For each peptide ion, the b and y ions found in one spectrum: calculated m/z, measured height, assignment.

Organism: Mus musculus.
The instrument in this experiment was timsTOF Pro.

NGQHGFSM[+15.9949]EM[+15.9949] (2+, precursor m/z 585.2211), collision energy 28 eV
1. 295.096 725 <y(2)>
2. 437.189 737 <b(4)>
3. 442.131 750 <y(3)>
4. 494.211 800 <b(5)>
5. 529.163 363 <y(4)>
6. 641.279 1000 <b(6)>
7. 728.311 575 <b(7)>
8. 733.253 400 <y(6)>
9. 870.312 788 <y(7)>
10. 875.346 962 <b(8)>
11. 998.371 137 <y(8)>
12. 1004.389 513 <b(9)>
13. 1055.392 550 <y(9)>

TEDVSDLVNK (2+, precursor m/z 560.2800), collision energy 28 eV
1. 346.124 500 <b(3)>
2. 360.224 164 <y(3)>
3. 445.193 1000 <b(4)>
4. 473.308 172 <y(4)>
5. 647.252 475 <b(6)>
6. 675.367 713 <y(6)>
7. 760.336 385 <b(7)>
8. 774.436 590 <y(7)>
9. 859.404 565 <b(8)>
10. 889.463 467 <y(8)>
11. 1018.505 164 <y(9)>

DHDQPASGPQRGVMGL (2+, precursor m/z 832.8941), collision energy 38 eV
1. 368.120 632 <b(3)>
2. 496.179 1000 <b(4)>
3. 632.355 540 <y(6)>
4. 664.269 241 <b(6)>
5. 751.301 241 <b(7)>
6. 808.322 805 <b(8)>
7. 857.466 322 <y(8)>
8. 914.488 552 <y(9)>
9. 1072.557 425 <y(11)>

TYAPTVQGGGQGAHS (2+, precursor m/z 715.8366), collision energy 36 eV
1. 336.155 769 <b(3)>
2. 371.167 352 <y(4)>
3. 499.226 143 <y(5)>
4. 556.247 813 <y(6)>
5. 613.269 692 <y(7)>
6. 633.324 725 <b(6)>
7. 670.290 539 <y(8)>
8. 798.349 769 <y(9)>
9. 875.426 626 <b(9)>
10. 897.417 890 <y(10)>
11. 998.465 483 <y(11)>
12. 1095.518 1000 <y(12)>